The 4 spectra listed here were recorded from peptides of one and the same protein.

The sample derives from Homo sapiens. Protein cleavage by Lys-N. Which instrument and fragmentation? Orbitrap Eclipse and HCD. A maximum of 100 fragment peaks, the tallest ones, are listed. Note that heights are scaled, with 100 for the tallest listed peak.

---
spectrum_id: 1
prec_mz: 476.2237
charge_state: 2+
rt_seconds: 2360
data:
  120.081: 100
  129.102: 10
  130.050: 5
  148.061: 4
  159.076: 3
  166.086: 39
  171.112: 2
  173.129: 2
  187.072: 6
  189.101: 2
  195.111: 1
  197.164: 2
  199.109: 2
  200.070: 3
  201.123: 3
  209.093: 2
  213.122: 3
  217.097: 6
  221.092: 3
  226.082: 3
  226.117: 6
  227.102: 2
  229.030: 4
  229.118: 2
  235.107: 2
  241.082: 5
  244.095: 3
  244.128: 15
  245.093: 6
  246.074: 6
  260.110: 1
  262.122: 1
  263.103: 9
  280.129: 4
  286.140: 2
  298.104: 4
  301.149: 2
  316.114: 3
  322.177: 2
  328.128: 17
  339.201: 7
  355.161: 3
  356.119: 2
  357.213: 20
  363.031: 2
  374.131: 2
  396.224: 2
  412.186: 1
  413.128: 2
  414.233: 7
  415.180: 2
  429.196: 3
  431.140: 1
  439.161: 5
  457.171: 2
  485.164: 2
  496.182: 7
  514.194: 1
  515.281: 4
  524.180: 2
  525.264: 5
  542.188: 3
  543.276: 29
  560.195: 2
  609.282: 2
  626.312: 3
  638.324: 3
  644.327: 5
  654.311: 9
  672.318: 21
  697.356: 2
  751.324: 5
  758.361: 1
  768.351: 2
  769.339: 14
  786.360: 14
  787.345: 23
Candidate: KDLGEENF
Assignment confidence: confident
Peak assignments:
  120.081 imm(F)
  159.076 internal-GE-CO
  166.086 y1
  171.112 internal-LG
  187.072 internal-GE
  199.109 b4-NH3++
  201.123 internal-DL-CO
  226.117 b2-H2O
  227.102 b2-NH3
  229.118 internal-DL
  244.128 b2
  263.103 y2-NH3
  280.129 y2
  286.140 internal-DLG
  298.104 internal-GEE-H2O
  316.114 internal-GEE
  339.201 b3-H2O
  357.213 b3
  396.224 b4-H2O
  414.233 b4
  415.180 internal-DLGE
  429.196 internal-LGEE
  515.281 a5
  525.264 b5-H2O
  543.276 b5
  644.327 a6
  654.311 b6-H2O
  672.318 b6
  758.361 a7
  768.351 b7-H2O
  769.339 b7-NH3
  786.360 b7

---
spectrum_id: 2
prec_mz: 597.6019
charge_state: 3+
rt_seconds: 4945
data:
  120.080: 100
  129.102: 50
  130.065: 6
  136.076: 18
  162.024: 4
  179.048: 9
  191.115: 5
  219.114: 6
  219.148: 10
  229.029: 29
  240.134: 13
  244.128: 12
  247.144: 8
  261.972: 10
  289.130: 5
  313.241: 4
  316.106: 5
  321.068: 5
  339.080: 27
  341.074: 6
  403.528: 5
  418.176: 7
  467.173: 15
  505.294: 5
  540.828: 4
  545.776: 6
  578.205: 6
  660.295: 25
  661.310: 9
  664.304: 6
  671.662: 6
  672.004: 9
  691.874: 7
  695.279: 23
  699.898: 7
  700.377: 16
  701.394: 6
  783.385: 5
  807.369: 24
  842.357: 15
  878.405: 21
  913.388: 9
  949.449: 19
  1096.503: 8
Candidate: KAVMDDFAAFVEKC(cam)C(cam)
Assignment confidence: confident
Peak assignments:
  120.080 imm(F)
  179.048 y1
  219.114 internal-FA
  219.148 internal-FV-CO
  247.144 internal-FV
  289.130 internal-KC(cam)
  321.068 y2-H2O
  339.080 y2
  418.176 internal-EKC(cam)
  467.173 y3
  578.205 y4-H2O
  660.295 b6
  695.279 y5
  807.369 b7
  842.357 y6
  878.405 b8
  913.388 y7
  949.449 b9
  1096.503 b10

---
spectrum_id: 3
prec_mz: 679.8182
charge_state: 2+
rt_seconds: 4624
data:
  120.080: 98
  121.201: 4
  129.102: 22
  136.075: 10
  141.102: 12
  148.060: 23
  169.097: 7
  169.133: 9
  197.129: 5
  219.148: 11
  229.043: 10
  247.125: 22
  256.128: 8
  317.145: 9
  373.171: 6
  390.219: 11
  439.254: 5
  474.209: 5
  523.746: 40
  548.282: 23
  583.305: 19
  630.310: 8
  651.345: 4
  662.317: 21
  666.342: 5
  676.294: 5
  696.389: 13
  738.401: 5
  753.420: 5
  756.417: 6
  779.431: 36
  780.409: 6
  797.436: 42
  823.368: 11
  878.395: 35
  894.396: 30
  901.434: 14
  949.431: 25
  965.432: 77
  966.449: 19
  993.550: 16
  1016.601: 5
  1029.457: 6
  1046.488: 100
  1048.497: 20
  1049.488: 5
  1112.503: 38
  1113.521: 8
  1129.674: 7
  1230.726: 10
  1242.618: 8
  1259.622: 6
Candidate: KAVM(ox)DDFAAFVE
Assignment confidence: confident
Peak assignments:
  120.080 imm(F)
  148.060 y1
  247.125 y2
  474.209 b9-H2O++
  676.294 b6
  823.368 b7
  894.396 b8
  901.434 b9-CH4SO
  965.432 b9
  1048.497 b10-CH4SO
  1112.503 b10
Probably mixed in: KEDPLLTPVPASENPFRE, 3+, precursor 680.35. Ions: b3 373.171, y4 548.282, b5 583.305, b6 696.389, b7 797.436, y7 878.395, y8 949.431, b9 993.550, y9 1046.488

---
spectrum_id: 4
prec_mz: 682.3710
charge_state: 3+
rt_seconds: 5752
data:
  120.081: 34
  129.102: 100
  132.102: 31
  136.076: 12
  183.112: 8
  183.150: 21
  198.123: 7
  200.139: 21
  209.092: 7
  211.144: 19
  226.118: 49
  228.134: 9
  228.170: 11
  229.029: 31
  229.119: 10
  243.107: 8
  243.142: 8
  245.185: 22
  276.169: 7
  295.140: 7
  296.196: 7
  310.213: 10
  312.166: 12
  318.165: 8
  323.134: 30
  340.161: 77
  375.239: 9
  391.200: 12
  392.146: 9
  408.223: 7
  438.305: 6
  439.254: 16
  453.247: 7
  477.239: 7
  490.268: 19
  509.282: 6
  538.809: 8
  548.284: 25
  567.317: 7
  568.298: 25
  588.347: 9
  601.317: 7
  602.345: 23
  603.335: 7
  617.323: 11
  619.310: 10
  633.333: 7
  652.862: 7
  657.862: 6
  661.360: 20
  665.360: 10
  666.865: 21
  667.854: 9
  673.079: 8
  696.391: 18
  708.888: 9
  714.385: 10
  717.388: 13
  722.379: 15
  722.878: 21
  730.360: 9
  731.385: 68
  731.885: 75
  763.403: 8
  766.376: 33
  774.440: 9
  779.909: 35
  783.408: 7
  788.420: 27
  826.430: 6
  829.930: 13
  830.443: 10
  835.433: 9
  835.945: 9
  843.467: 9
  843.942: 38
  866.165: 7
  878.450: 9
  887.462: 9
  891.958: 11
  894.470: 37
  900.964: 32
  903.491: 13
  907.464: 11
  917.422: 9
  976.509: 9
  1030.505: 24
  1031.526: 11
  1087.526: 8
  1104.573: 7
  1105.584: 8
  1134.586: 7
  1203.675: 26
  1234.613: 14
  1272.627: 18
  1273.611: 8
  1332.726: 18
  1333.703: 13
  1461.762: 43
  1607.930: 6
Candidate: KVFDEFKPLVEEPQNLI
Assignment confidence: confident
Peak assignments:
  120.081 imm(F)
  132.102 y1
  211.144 b2-NH3
  228.170 b2
  245.185 y2
  310.213 internal-PLV
  340.161 internal-PQN
  375.239 b3
  392.146 internal-FDE
  438.305 internal-KPLV
  439.254 internal-PLVE
  453.247 internal-PQNL
  490.268 b4
  567.317 y5-NH3
  568.298 internal-PLVEE
  602.345 b10++
  619.310 b5
  657.862 b11-H2O++
  666.865 b11++
  722.379 b12-H2O++
  722.878 b12-NH3++
  731.385 b12++
  731.885 b12++ isotope
  766.376 b6
  779.909 b13++
  835.433 b14-NH3++
  835.945 y14++
  843.942 b14++
  891.958 b15-H2O++
  894.470 b7
  900.964 b15++
  1203.675 b10
  1332.726 b11
  1461.762 b12
Probably mixed in: KGLGTDEDTLIEILASRTN, 3+, precursor 682.69. Ions: y4 477.239, y6 661.360, y8 903.491, b9 917.422, b10 1030.505, b12 1272.627

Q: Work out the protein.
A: Albumin (ALB, P02768).

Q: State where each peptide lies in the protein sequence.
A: KDLGEENF (36-43), KVFDEFKPLVEEPQNLI (396-412), KAVMDDFAAFVE (569-580), KAVMDDFAAFVEKCC (569-583).

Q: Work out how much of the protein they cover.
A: Covered: 40 of 609 residues = 7%.